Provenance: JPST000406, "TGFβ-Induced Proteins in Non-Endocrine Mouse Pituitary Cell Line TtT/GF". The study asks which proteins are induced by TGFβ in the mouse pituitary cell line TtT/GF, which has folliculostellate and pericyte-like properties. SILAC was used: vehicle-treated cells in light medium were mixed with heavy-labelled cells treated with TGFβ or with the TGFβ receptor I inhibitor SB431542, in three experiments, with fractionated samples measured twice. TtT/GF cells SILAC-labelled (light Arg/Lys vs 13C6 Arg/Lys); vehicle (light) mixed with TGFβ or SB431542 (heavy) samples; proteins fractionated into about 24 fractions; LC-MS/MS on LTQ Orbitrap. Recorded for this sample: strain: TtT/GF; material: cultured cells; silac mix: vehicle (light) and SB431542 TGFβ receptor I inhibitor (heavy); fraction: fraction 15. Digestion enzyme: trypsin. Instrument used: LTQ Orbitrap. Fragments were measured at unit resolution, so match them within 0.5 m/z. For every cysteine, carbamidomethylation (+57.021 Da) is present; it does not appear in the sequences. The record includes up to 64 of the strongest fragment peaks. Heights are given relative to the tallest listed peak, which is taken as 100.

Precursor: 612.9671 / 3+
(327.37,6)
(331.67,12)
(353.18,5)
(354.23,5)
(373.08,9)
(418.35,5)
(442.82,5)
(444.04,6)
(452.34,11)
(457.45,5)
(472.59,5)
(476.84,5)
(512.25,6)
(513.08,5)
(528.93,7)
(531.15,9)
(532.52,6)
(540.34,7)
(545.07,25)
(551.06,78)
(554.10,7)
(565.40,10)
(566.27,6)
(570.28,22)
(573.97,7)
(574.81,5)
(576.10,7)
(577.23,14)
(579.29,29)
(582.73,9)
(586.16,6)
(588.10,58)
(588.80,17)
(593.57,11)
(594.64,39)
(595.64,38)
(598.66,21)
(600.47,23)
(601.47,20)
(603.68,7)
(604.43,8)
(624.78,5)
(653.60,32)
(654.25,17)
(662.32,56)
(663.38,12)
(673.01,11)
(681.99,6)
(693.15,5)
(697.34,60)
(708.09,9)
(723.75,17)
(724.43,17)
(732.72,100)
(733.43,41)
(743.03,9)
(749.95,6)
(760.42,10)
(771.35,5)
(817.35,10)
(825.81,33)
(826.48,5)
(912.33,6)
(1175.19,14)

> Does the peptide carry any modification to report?
Yes, the peptide carries a heavy SILAC label on R16.

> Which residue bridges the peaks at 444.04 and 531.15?
Gap: 87.11 | Match: serine (S) | Residue mass: 87.03

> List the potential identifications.
1) DAWASPCHSYPLVATR[Label:13C(6)] (confidence 99%)

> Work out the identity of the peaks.
353.18,y3
452.34,y4
565.40,y5
662.32,y6
331.67,y6++
912.33,y8
653.60,y11++
697.34,y12++
732.72,y13++
825.81,y14++
551.06,y14+++
373.08,b3
444.04,b4
531.15,b5
1175.19,b10
588.10,b10++
693.15,b12++
743.03,b13++
723.75,y13-H2O++
579.29,b10-H2O++
663.38,y6 iso1